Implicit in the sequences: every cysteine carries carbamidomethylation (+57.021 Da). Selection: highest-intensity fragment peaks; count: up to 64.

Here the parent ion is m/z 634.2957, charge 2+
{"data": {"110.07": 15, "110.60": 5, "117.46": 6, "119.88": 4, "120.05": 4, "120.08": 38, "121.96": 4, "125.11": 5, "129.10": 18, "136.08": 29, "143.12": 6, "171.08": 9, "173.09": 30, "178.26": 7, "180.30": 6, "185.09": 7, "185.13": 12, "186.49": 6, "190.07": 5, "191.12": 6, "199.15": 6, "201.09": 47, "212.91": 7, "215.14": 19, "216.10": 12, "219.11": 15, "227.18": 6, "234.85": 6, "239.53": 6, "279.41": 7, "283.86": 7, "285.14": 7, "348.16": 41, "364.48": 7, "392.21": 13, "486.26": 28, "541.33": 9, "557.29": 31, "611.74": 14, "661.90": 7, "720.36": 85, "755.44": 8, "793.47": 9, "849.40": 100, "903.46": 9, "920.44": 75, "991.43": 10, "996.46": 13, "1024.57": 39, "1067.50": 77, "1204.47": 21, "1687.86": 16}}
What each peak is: 185.13 (y1+), 486.26 (y4+), 557.29 (y5+), 720.36 (y6+), 849.40 (y7+), 920.44 (y8+), 1067.50 (y9+), 201.09 (b2+), 348.16 (b3+), 173.09 (a2+), 191.12 (FA-CO internal), 219.11 (FA internal), 120.08 (imm F), 136.08 (imm Y)
Best match: AEFAEYASVDR(+10)
Confidence in the match: 0.99
Competing matches: nothing close
Formula: C49[13C]6H80N10[15N]4O20; Theoretical neutral mass: 1266.5756 Da; Share of listed intensity explained: 63%; Bonds covered: 7 of 10; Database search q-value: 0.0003; Protein's organism: Homo sapiens; Precursor neutral mass: 1266.577 Da

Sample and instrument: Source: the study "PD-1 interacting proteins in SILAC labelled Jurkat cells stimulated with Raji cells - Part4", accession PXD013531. The sample under study is from Homo sapiens. The study identifies proteins that interact with PD-1 in Jurkat T cells expressing Twin-Strep-tagged PD-1 after contact with SILAC heavy-labelled Raji B cells, expressing or lacking PD-L1, that present the superantigen SEE. Cells were analysed before stimulation and after 2 min of stimulation, in three independent replicates. Jurkat-PD-1-OST cells mixed with SILAC heavy (Lys8/Arg10) Raji cells plus SEE, lysed in n-dodecyl-β-maltoside, Strep-Tactin affinity purification, trypsin digestion; Orbitrap Fusion Lumos HCD data-dependent acquisition. Experimental condition: strain: Jurkat T cells with heavy-labelled Raji B cells; material: PD-1-OST affinity-purified complexes from cell lysate; extract: Strep-Tactin affinity purification. Enzymatic digestion was performed using trypsin. Acquisition was done on Orbitrap Fusion Lumos. The peak lists were processed by MaxQuant, which moves fragments of known charge to their 1+ m/z.